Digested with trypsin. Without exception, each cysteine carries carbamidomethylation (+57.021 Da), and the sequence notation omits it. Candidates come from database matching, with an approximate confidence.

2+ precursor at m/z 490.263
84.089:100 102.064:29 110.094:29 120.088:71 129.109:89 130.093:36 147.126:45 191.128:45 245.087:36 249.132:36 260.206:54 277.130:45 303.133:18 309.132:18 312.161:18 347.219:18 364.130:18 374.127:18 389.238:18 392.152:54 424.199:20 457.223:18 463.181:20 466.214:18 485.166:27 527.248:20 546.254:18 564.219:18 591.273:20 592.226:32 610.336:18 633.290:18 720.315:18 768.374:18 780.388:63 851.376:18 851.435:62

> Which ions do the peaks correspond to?
260.206 -> y2; 347.219 -> b3; 374.127 -> EDE internal; 389.238 -> y3; 392.152 -> FED internal; 463.181 -> AFED internal; 591.273 -> b5; 633.290 -> y5; 720.315 -> b6; 780.388 -> y6; 851.435 -> y7

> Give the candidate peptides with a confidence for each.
{"KAFEDELK": "confident, 99%"}

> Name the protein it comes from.
Elongation factor Ts (tsf, P55975, Helicobacter pylori), residues 257 to 264.

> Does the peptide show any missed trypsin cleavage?
Missed sites: 1, after K1.

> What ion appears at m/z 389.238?
m/z 389.238 is due to y3, that is, the last 3 residues (ELK), charge 1+.

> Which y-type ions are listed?
y2, y3, y5, y6 and y7.